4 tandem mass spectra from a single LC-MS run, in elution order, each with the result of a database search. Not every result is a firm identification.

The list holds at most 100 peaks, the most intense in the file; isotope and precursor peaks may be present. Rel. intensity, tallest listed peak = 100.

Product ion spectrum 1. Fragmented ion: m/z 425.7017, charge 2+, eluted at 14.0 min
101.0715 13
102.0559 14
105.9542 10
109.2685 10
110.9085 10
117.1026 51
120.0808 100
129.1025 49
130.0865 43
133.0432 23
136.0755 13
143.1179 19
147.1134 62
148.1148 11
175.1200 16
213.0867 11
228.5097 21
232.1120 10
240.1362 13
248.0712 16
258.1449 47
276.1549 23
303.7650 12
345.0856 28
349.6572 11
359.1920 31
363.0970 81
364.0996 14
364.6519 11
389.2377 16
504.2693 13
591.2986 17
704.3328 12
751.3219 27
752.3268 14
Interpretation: VC(+57.02)SDIEK
Confidence: 0.65
Other contenders: SC(+57.02)DVLEK, probability 0.35
Another sequence also explains some of the peaks.
Marked peaks, taking the likeliest candidate:
102.0559 imm E
129.1025 y1-H2O
130.0865 y1-NH3
133.0432 imm C(cam)
147.1134 y1
148.1148 y1 13C
232.1120 a2
258.1449 y2-H2O
276.1549 y2
345.0856 C(+57.02)SD-H2O internal
363.0970 C(+57.02)SD internal
364.0996 C(+57.02)SD internal 13C
389.2377 y3
504.2693 y4
591.2986 y5
751.3219 y6
752.3268 y6 13C

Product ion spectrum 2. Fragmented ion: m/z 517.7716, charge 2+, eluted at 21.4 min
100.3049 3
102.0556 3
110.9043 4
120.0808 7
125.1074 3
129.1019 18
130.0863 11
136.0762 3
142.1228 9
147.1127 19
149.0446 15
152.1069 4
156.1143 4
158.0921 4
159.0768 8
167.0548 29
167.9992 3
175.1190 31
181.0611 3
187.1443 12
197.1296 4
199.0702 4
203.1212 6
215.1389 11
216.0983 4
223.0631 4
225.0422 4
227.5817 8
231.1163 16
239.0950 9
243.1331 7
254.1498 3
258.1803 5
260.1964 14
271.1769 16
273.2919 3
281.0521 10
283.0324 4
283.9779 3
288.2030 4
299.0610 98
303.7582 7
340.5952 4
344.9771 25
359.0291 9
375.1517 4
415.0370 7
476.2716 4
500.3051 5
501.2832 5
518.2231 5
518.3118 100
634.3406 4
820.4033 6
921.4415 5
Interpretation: LTGETGTDLK
Confidence: 0.99
Chemical formula: C43H75N11O18
Intensity explained: 18%
Backbone bonds with an ion: 5 of 9
Species: Drosophila melanogaster
Marked peaks:
102.0556 imm E
129.1019 y1-H2O
130.0863 y1-NH3
147.1127 y1
187.1443 a2
197.1296 b2-H2O
215.1389 b2
254.1498 b3-H2O
260.1964 y2
476.2716 y4
634.3406 y6
820.4033 y8

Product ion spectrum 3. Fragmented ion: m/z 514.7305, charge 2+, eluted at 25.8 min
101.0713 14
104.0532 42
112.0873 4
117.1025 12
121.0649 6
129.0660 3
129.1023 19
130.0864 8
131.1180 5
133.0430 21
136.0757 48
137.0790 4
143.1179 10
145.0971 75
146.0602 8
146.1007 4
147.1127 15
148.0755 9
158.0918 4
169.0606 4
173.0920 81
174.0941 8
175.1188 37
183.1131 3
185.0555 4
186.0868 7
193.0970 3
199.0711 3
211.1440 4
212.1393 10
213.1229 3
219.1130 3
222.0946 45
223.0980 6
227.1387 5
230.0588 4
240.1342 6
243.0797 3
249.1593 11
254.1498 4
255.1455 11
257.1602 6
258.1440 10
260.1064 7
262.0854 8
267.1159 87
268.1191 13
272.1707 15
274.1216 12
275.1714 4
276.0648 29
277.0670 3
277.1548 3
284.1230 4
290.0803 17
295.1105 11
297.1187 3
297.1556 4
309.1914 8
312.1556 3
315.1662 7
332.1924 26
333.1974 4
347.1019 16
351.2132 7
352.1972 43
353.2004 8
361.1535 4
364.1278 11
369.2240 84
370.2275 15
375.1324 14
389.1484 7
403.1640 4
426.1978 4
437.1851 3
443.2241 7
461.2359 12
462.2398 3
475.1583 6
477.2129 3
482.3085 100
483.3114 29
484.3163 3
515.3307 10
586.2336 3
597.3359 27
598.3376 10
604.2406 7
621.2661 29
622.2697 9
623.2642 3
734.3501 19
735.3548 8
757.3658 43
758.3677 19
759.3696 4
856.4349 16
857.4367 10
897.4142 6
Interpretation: MYIC(+57.02)EGQK
Confidence: 0.99
Chemical formula: C43H69N11O14S2
Intensity explained: 32%
Backbone bonds with an ion: 7 of 7
Species: Drosophila melanogaster
Marked peaks:
101.0713 imm Q
104.0532 imm M
129.1023 y1-H2O
130.0864 y1-NH3
133.0430 imm C(cam)
136.0757 imm Y
137.0790 imm Y 13C
147.1127 y1
257.1602 y2-H2O
258.1440 y2-NH3
267.1159 a2
268.1191 a2 13C
275.1714 y2
295.1105 b2
315.1662 y3-NH3
332.1924 y3
333.1974 y3 13C
347.1019 C(+57.02)EG internal
403.1640 IC(+57.02)E internal
437.1851 YIC(+57.02) internal
443.2241 y4-H2O
461.2359 y4
462.2398 y4 13C
475.1583 C(+57.02)EGQ internal
604.2406 y5-NH3
621.2661 y5
622.2697 y5 13C
734.3501 y6
735.3548 y6 13C
897.4142 y7

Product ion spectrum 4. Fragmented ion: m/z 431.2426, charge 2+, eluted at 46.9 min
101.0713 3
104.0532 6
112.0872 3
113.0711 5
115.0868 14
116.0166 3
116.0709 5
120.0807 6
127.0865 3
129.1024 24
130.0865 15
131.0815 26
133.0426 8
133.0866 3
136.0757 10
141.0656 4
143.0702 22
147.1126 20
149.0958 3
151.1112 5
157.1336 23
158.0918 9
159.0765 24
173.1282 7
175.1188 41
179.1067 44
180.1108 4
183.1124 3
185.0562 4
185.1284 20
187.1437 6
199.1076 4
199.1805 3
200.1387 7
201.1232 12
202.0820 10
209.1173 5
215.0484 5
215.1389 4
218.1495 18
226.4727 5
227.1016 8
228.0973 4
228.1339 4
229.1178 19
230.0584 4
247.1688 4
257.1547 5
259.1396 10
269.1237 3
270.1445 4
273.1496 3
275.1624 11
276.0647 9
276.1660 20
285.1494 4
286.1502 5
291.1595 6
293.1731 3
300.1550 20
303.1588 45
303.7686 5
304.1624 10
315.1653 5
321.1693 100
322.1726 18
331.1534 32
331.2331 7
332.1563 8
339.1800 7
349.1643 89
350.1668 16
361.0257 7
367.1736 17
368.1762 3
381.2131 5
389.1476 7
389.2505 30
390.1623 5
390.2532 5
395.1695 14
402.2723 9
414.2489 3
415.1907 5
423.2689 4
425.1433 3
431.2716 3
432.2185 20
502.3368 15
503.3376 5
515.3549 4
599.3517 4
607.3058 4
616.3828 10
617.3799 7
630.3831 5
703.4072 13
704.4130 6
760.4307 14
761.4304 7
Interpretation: TGSNLITR
Confidence: 0.99
Chemical formula: C35H64N12O13
Intensity explained: 22%
Backbone bonds with an ion: 7 of 7
Species: Drosophila melanogaster
Marked peaks:
112.0872 imm R-NH3
131.0815 a2
141.0656 b2-H2O
158.0918 y1-NH3
159.0765 b2
175.1188 y1
228.0973 b3-H2O
259.1396 y2-NH3
276.1660 y2
315.1653 SNL internal
389.2505 y3
390.2532 y3 13C
502.3368 y4
503.3376 y4 13C
599.3517 y5-NH3
616.3828 y5
703.4072 y6
704.4130 y6 13C
760.4307 y7
761.4304 y7 13C

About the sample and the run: Organism(s): Drosophila melanogaster. The study asks how Drosophila Neuroligin 2 (DNlg2) controls F-actin assembly at the neuromuscular junction. Mass spectrometry was used to find DNlg2-interacting proteins. One experiment used GFP-Trap pull-down of EGFP-tagged DNlg2 against a GFP-only control. The other used GST pull-downs of the extracellular and intracellular DNlg2 fragments incubated with adult fly head lysate. Recorded for this sample: extract: affinity pull-down. The peptides result from digestion with trypsin. Setup: Q Exactive, HCD.